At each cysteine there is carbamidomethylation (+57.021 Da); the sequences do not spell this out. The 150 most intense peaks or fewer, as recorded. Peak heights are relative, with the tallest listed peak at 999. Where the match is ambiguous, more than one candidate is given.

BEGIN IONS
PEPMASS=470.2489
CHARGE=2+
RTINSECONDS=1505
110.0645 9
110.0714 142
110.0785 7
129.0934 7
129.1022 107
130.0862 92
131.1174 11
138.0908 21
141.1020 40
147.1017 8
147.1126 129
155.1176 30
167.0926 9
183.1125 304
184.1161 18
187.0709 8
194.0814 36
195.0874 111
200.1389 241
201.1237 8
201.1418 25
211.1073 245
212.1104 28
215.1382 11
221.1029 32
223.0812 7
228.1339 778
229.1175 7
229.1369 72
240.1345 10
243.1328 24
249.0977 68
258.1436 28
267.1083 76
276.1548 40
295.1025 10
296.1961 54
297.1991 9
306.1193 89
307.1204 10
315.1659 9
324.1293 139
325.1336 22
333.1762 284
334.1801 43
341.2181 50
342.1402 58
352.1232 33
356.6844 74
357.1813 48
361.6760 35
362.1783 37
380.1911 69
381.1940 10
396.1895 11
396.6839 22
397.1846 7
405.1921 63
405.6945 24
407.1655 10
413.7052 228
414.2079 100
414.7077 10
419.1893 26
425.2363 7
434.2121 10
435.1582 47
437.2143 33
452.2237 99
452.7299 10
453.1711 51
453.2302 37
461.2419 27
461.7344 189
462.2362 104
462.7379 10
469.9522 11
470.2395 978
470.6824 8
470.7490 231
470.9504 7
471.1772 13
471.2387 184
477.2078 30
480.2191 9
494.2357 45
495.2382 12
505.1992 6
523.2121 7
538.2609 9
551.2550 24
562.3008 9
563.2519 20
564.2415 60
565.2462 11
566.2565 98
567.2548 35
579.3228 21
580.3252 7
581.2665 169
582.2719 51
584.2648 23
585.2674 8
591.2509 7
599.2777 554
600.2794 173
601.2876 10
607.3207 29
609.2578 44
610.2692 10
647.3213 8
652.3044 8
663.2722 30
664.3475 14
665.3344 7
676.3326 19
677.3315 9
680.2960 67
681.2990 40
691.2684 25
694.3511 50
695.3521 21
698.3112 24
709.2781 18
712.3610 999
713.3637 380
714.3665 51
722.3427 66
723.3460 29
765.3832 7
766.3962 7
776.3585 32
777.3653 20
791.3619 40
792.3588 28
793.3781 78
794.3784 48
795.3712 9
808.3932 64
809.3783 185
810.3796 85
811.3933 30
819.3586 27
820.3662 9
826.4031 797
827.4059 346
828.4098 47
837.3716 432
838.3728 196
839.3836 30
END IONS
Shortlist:
- LNIEHGEK [99%]
Error: +1.2 ppm
Source protein: WD repeat-containing protein 53 (WDR53, Q7Z5U6)
Taxon: Homo sapiens
Neutral mass: 938.483 Da
Labelled peaks: y(6) at 712.3610; y(7) at 826.4031; b(2) at 228.1339; y(5) at 599.2777; y(6)+i at 713.3637; y(7)+i at 827.4059; y(3) at 333.1762; b(2)-17 at 211.1073; a(2) at 200.1389; y(7)(2+) at 413.7052; parent-17(2+) at 461.7344; y(7)-17 at 809.3783; y(5)+i at 600.2794; y(5)-18 at 581.2665; immonium H at 110.0714; EHG internal at 324.1293; y(1) at 147.1126; HG internal at 195.0874; y(1)-18 at 129.1022; parent-17(2+)+i at 462.2362; y(7)(2+)+i at 414.2079; y(4)-18 at 452.2237; y(1)-17 at 130.0862; EHG-18 internal at 306.1193; y(7)-17+i at 810.3796; b(7) at 793.3781; EH internal at 267.1083; y(6)(2+) at 356.6844; b(2)+i at 229.1369; IEH internal at 380.1911; EH-18 internal at 249.0977; y(7)-18 at 808.3932; y(7)-17(2+) at 405.1921; EHGE internal at 453.1711; y(6)+2i at 714.3665; y(5)-18+i at 582.2719; b(3) at 341.2181; y(6)-18 at 694.3511; b(7)+i at 794.3784; y(7)+2i at 828.4098; NIEH internal at 494.2357; y(3)+i at 334.1801; y(2) at 276.1548; y(4)-18+i at 453.2302; IEHG internal at 437.2143; b(7)-17 at 776.3585; b(5) at 607.3207; y(2)-18 at 258.1436; b(2)-17+i at 212.1104; parent-18(2+) at 461.2419; a(2)+i at 201.1418; IE internal at 243.1328; y(7)-17(2+)+i at 405.6945; EHG internal+i at 325.1336; a(5) at 579.3228; y(6)-18+i at 695.3521; b(7)-17+i at 777.3653; NIEH internal+i at 495.2382; IE-28 internal at 215.1382; y(5)+2i at 601.2876; y(7)(2+)+2i at 414.7077; parent-17(2+)+2i at 462.7379; EHG-18 internal+i at 307.1204; IEH internal+i at 381.1940; y(3)-18 at 315.1659; HG-28 internal at 167.0926; GE internal at 187.0709; a(5)+i at 580.3252; a(7) at 765.3832

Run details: The sample comes from Homo sapiens. Digestion enzyme: trypsin. These are HCD spectra.